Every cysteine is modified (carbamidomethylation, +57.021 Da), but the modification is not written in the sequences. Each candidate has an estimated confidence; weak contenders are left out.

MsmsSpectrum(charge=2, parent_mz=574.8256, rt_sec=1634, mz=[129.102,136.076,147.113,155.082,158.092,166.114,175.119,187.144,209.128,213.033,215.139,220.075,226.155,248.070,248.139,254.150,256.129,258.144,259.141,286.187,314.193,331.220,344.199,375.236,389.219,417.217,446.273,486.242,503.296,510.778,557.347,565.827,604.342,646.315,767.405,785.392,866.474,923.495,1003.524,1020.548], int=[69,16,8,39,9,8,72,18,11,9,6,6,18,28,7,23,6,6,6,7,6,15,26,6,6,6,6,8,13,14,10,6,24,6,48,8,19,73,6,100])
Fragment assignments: {"175.119": "y1", "375.236": "y3", "503.296": "y4", "604.342": "y5", "767.405": "y6", "866.474": "y7", "923.495": "y8", "1020.548": "y9", "510.778": "y9++", "226.155": "b2", "158.092": "y1-NH3", "259.141": "y2-NH3", "1003.524": "y9-NH3", "209.128": "b2-NH3", "155.082": "int(PG)", "254.150": "int(PGV)", "417.217": "int(PGVY)", "646.315": "int(PGVYTQ)", "136.076": "imm. Y"}
Likeliest peptide: KPGVYTQVTR (prob. 0.99)
Molecular formula: C51H85N15O15 | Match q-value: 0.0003 | Order not fixed by the main ion series: V8-T9

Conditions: The proteins had been digested by trypsin. The fragmentation method was HCD, and the measurements were made on Q Exactive.